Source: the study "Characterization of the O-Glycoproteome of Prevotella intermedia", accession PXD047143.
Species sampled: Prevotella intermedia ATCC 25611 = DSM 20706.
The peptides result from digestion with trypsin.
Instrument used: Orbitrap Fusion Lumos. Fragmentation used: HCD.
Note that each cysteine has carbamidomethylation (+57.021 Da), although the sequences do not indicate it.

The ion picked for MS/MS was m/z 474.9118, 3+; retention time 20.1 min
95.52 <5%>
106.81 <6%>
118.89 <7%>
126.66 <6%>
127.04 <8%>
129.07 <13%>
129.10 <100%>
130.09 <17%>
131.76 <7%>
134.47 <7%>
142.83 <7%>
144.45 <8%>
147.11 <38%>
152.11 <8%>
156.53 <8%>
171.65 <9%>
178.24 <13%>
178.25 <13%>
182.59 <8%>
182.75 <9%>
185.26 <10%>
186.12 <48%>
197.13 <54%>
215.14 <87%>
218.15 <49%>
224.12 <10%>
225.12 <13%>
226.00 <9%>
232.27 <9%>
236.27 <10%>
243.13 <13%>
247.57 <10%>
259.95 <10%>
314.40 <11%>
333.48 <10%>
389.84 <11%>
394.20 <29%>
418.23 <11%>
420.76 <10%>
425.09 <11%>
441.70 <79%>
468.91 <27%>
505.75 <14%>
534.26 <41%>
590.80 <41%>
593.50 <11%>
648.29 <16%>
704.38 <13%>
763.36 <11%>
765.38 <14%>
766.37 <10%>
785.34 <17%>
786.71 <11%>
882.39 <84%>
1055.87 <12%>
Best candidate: EILGKPHDDAEAK
Match probability: 99%
Formula: C61H99N17O22 | Explained intensity: 64% | Cleavage: one end was not made by the enzyme | Residues whose order the peaks leave open: E1-I2, A10-E11
Interpreted peaks: [(129.10, "y1-H2O"), (130.09, "y1-NH3"), (147.11, "y1"), (186.12, "internal GK"), (215.14, "a2"), (218.15, "y2"), (225.12, "b2-H2O"), (243.13, "b2"), (394.20, "y11+++"), (418.23, "y4"), (441.70, "y8++"), (468.91, "precursor-H2O+++"), (505.75, "y9++"), (534.26, "y10++"), (590.80, "y11++"), (648.29, "y6"), (785.34, "y7"), (882.39, "y8")]